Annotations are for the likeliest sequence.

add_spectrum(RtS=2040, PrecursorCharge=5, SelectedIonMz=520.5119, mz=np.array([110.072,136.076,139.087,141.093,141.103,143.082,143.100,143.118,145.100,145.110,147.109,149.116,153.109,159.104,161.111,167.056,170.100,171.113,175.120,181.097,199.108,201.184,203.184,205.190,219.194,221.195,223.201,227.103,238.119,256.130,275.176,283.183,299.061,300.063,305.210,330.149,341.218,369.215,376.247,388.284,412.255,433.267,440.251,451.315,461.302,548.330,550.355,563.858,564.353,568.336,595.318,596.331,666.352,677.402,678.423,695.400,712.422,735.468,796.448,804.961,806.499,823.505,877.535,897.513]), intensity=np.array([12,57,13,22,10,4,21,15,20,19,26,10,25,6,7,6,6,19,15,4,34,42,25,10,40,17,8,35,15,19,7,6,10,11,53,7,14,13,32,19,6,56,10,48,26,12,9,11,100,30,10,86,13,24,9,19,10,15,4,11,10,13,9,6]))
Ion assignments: 451.315 y1 | 283.183 y2++ | 735.468 y4 | 806.499 y5 | 877.535 y6 | 376.247 b1 | 433.267 b2 | 596.331 b3 | 695.400 b4 | 564.353 b5++ | 677.402 b7++ | 804.961 b10++ | 548.330 y2-NH3 | 796.448 b10-NH3++ | 568.336 a3 | 143.082 internal AA | 143.118 internal GL-CO | 171.113 internal GL | 181.097 internal PT-H2O | 199.108 internal PT | 227.103 internal PE | 238.119 internal PTG-H2O | 256.130 internal PTG | 440.251 internal PTGLA | 136.076 imm Y | 305.210 tag ion
Possible sequences:
1. [iTRAQ8plex]-AGYVK[iTRAQ8plex]PEPTGLAAGLNK[iTRAQ8plex] | 0.99
Modified residues: an iTRAQ 8-plex tag on the N-terminus, an iTRAQ 8-plex tag on K5 and an iTRAQ 8-plex tag on K17 | Formula: C97[13C]21H196N29[15N]3O32 | Calculated monoisotopic mass: 2597.5309 Da | Mass error: -3.0 ppm | Backbone bonds with an ion: 12 of 16 | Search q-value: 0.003 | Observed mass: 2597.523 Da

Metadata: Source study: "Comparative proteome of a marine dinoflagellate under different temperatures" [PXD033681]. The sample was obtained from Prorocentrum donghaiense. Recorded for this sample: material: cells; medium: K medium in filtered seawater (30 psu); itraq mix: 19, 22, 25 and 28 °C, two biological replicates each. Digestion of the proteins employed trypsin. The spectra come from Q Exactive, and fragmentation was by HCD.